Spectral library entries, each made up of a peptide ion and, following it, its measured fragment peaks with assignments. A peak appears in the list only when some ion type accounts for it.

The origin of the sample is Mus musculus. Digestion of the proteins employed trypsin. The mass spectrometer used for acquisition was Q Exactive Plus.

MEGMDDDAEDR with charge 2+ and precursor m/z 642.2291
102.05 22 imm E
104.05 75 imm M
169.06 9 internal-EG-H2O
175.12 44 y1
187.07 18 internal-EG
233.09 63 a2
261.09 37 b2
290.14 24 y2
300.10 8 b3-H2O
318.11 36 b3
419.19 8 y3
490.23 32 y4
605.25 28 y5
720.27 26 y6
835.30 40 y7
1023.36 100 y9
1152.40 19 y10
P(correct): 99%

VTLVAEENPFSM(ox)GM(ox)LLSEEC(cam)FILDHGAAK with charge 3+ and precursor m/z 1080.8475
296.20 100 b3-H2O
314.21 44 b3
330.13 9 internal-AEE
346.21 26 y4
413.28 14 b4
444.17 9 internal-AEEN
483.27 50 y5
484.31 7 b5
598.29 28 y6
711.38 33 y7
824.46 15 y8
971.53 14 y9
1038.99 7 y19-CH4SO++
1070.99 7 y19++
1131.57 14 y10
1161.05 38 y21-CH4SO++
1193.05 42 y21++
1242.59 7 y11-H2O
1260.60 18 y11
1382.62 14 y25-CH4SO++
1389.64 20 y12
1414.63 9 y25++
1458.67 11 y13-H2O
1476.67 69 y13
1589.76 24 y14
1702.84 15 y15
1842.89 9 y17-CH4SO
P(correct): 99%

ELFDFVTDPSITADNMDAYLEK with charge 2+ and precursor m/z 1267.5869
215.14 15 a2
235.11 8 internal-AY
243.13 19 b2
247.14 9 internal-FV
263.10 32 internal-FD
362.17 8 internal-DFV
372.19 9 b3-H2O
376.19 15 internal-LFD
389.24 10 y3
410.17 15 internal-FDF
463.22 9 internal-DFVT
487.22 35 b4-H2O
505.23 25 b4
552.30 11 y4
623.34 19 y5
624.30 7 a5
634.29 10 b5-H2O
652.30 18 b5
738.37 11 y6
751.37 9 b6
983.45 19 y8
1098.48 14 y9
1169.52 12 y10
1270.56 31 y11
1549.73 7 y14-H2O
1567.73 100 y14
1682.77 14 y15
1882.87 9 y17
P(correct): 99%

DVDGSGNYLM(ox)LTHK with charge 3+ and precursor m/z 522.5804
110.07 6 imm H
129.10 29 y1-H2O
130.09 6 y1-NH3
136.08 10 imm Y
147.11 7 y1
187.11 100 a2
215.10 9 b2
284.17 7 y2
385.22 10 y3
498.30 5 y4
581.34 8 y5-CH4SO
645.34 9 y5
694.42 6 y6-CH4SO
758.42 12 y6
857.48 5 y7-CH4SO
921.49 6 y7
P(correct): 99%

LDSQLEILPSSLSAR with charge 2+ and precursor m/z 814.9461
175.12 12 y1
201.12 8 a2
216.10 22 internal-SQ
229.12 11 b2
242.15 7 internal-QL
329.18 5 internal-SQL
426.20 8 b4-H2O
444.21 8 b4
557.29 6 b5
668.33 7 b6-H2O
717.39 100 y7
830.47 63 y8
943.55 43 y9
1072.60 61 y10
1185.68 35 y11
P(correct): 99%

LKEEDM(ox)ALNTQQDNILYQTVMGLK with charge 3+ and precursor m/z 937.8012
216.10 10 internal-NT
230.08 6 internal-DN
230.11 9 internal-TQ
242.19 9 b2
292.13 5 internal-YQ
317.22 23 y3
329.18 6 internal-LNT
358.13 7 internal-QDN
448.26 34 y4
547.33 15 y5
572.27 6 b10-H2O++
581.27 9 b10++
615.29 9 b5
648.37 29 y6
698.34 5 b6-CH4SO
700.32 6 b12-H2O++
762.33 7 b6
776.43 28 y7
815.36 11 b7-H2O
823.87 6 b14++
833.37 16 b7
880.41 8 b15++
882.45 10 b8-CH4SO
928.44 5 b8-H2O
939.50 88 y8
946.45 27 b8
1052.58 100 y9
1060.50 20 b9
1161.54 6 b10
1165.67 16 y10
1279.71 14 y11
1289.61 12 b11
1394.73 22 y12
1505.77 8 y13-NH3
1522.79 12 y13
P(correct): 99%